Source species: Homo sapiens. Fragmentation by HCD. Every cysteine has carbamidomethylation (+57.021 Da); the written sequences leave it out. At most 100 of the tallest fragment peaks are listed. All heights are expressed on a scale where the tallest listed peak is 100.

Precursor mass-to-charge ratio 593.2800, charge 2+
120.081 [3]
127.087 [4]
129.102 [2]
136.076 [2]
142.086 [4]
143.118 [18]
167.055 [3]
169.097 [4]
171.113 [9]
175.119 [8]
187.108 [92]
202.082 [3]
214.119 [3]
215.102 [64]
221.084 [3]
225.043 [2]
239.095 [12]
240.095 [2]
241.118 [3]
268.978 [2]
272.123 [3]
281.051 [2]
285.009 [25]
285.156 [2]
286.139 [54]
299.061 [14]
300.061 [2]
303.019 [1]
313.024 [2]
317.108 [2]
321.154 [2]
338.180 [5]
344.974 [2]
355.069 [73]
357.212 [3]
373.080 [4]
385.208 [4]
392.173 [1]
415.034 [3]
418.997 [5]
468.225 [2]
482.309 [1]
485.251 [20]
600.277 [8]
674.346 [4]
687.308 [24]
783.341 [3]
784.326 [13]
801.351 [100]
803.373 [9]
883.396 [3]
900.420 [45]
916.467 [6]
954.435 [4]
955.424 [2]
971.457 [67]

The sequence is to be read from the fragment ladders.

The neutral mass calculated from the precursor m/z 593.2800 and charge 2+ is 1184.545 Da.

y fragments, read from the C-terminus, starting with one water and one proton (19.018):
y1 175.119: +156.101 = R
y2 338.180: +163.061 = Y
y3 485.251: +147.071 = F
y4 600.277: +115.026 = D
y5 687.308: +87.031 = S
y6 801.351: +114.043 = N
y7 900.420: +99.069 = V
y8 971.457: +71.037 = A
From: last y ion; to: whole peptide (MH+); difference: 214.10 = perhaps D + V (order unknown)

b-ion series, N-terminus onward, starting at 1.007 (a proton):
b2 215.102: +214.095 = perhaps D + V (order unknown)
b3 286.139: +71.037 = A
b4 385.208: +99.069 = V

So far the sequence reads {214.095}AVNSDFYR, with masses in place of the unread parts.

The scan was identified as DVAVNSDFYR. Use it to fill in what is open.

214.095 Da is DV, whose residues add up to 214.095.
Whole peptide: calculated 1184.546 Da, measured 1184.545.

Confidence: 99%
Explained peaks:
Imm-F 120.08
Imm-Y 136.08
internal VA-CO 143.12
internal VA 171.11
y1+ 175.12
a2+ 187.11
internal NS 202.08
internal VN 214.12
b2+ 215.10
internal AVN 285.16
b3+ 286.14
internal NSD 317.11
y2-NH3+ 321.15
y2+ 338.18
a4+ 357.21
b4+ 385.21
y6-H2O++ 392.17
y3-NH3+ 468.23
y3+ 485.25
y4+ 600.28
y5+ 687.31
y6-H2O+ 783.34
y6-NH3+ 784.33
y6+ 801.35
y7-NH3+ 883.40
y7+ 900.42
y8-NH3+ 954.44
y8+ 971.46